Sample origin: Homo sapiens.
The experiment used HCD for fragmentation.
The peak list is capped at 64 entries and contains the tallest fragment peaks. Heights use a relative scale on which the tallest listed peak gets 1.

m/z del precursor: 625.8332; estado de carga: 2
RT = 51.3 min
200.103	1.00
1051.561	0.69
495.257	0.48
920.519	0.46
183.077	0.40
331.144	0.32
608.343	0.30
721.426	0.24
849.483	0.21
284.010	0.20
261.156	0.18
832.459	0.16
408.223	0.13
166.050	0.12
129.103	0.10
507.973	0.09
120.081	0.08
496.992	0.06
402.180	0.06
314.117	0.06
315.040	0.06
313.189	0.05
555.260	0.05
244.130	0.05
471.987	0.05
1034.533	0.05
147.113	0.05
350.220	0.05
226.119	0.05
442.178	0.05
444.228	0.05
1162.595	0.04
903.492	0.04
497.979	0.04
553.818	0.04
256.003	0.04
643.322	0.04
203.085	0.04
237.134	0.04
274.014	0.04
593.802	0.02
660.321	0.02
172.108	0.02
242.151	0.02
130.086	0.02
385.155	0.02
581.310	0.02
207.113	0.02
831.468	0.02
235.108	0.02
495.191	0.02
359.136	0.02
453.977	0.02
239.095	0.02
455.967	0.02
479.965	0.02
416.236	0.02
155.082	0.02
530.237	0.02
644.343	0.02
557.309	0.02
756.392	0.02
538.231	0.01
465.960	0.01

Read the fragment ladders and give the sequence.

Since the precursor at m/z 625.8332 has charge 2+, its neutral mass is 1249.652 Da.

From a start of water plus a proton (19.018), the y ions read from the C-terminal end:
y1 147.113: +128.095 = K
y2 261.156: +114.043 = N
y3 408.223: +147.067 = F
y4 495.257: +87.034 = S
y5 608.343: +113.086 = L/I
y6 721.426: +113.083 = L/I
y7 849.483: +128.057 = Q
y8 920.519: +71.036 = A
y9 1051.561: +131.042 = M
Mass difference, last y ion to MH+: 199.10 = perhaps A + Q (order unknown)

We read the b series from the N-terminus, starting from a proton (1.007):
b2 200.103: +199.096 = perhaps A + Q (order unknown)
b3 331.144: +131.041 = M
b4 402.180: +71.036 = A
b5 530.237: +128.057 = Q
b6 643.322: +113.085 = L/I

These singly charged ions give only part of the sequence: [gap 199.096]MAQLLSFNK. L stands for leucine or isoleucine, which have the same mass.

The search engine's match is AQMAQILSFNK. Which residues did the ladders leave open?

AQ weighs 199.096, for the gap of 199.096.
The peptide's calculated mass is 1249.649 Da.

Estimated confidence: 99%
Peak annotations:
b2: 200.103
y9: 1051.561
y4: 495.257
y8: 920.519
b2-NH3: 183.077
b3: 331.144
y5: 608.343
y6: 721.426
y7: 849.483
y2: 261.156
y7-NH3: 832.459
y3: 408.223
y1-H2O: 129.103
immonium F: 120.081
b4: 402.180
b3-NH3: 314.117
internal-AQI: 313.189
y2-NH3: 244.130
y9-NH3: 1034.533
y1: 147.113
internal-MAQI: 444.228
y10-NH3: 1162.595
y8-NH3: 903.492
b6: 643.322
internal-MA: 203.085
a2: 172.108
internal-QI: 242.151
y1-NH3: 130.086
b4-NH3: 385.155
y10-H2O++: 581.310
internal-SF-CO: 207.113
y7-H2O: 831.468
internal-SF: 235.108
y7-H2O++: 416.236
b5: 530.237